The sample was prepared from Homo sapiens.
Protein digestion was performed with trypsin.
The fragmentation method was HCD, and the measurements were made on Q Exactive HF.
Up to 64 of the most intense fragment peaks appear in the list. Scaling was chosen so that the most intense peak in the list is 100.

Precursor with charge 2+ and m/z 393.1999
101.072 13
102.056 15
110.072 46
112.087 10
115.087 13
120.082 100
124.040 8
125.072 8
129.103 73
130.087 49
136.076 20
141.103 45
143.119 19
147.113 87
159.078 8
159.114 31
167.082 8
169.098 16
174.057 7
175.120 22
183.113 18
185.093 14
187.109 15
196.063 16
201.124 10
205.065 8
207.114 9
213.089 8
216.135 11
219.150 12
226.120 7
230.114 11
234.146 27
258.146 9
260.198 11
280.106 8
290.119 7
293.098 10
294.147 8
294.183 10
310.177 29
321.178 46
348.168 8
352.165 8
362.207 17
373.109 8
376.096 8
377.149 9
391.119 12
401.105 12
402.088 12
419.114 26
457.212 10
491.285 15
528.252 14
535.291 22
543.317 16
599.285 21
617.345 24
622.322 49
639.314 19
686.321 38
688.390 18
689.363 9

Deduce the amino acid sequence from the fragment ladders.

The neutral mass calculated from the precursor m/z 393.1999 and charge 2+ is 784.385 Da.

y ladder, read from the C-terminal end, beginning with water plus a proton (19.018):
y1 147.113: +128.095 = K
y2 310.177: +163.064 = Y
y3 457.212: +147.035 = M(+15.99)
y4 528.252: +71.040 = A
y5 599.285: +71.033 = A
y6 686.321: +87.036 = S
Last y ion to MH+: 99.07 = V

We read the b series from the N-terminus, starting from a proton (1.007):
b2 187.109: +186.102 = perhaps S + V (order unknown)
b3 258.146: +71.037 = A

Match: VSAAM(+15.99)YK, calculated mass 784.379 Da.

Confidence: secure, 99%
Interpreted peaks: y1 (147.113), y1-H2O (129.103), y6-CH4SO (622.322), y1-NH3 (130.087), y6 (686.321), a2 (159.114), y2 (310.177), y5-CH4SO (535.291), y5 (599.285), Imm-Y (136.076), b2-H2O (169.098), b2 (187.109), y4 (528.252), SAA internal (230.114), y3 (457.212), b3 (258.146), SAAM(+15.99) internal (377.149), AAM(+15.99) internal (290.119)